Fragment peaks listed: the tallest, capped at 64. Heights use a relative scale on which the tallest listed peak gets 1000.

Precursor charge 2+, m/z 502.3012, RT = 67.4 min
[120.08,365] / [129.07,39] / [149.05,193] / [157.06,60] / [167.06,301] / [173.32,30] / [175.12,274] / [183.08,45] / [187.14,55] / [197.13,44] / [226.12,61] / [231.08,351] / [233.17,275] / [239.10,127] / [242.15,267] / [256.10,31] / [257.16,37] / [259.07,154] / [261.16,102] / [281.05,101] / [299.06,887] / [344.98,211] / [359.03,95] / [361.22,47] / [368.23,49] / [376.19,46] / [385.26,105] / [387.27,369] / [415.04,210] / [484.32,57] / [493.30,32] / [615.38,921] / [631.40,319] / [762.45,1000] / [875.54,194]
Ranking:
- GALFLDLVR, probability 0.99
Backbone bonds with an ion: 5 of 8
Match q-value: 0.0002
Protein match: histidine kinase (BruAb1_1642, Q57BM2)
Observed mass: 1002.588 Da
Order taken from the database: G1-A2, L5-D6, L7-V8
Marked peaks: {"120.08": "F immonium", "129.07": "b2", "175.12": "y1", "233.17": "int LF-CO", "242.15": "b3", "257.16": "y2-NH3", "261.16": "int LF", "376.19": "int FLD", "387.27": "y3", "493.30": "parent-H2O^2", "615.38": "y5", "762.45": "y6", "875.54": "y7"}

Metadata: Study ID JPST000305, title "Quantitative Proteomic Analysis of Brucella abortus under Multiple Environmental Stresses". Biological source: Brucella abortus. Sample conditions: strain: 104-M; material: cells. The protein sample was treated with trypsin for digestion. Spectra were acquired on Q Exactive.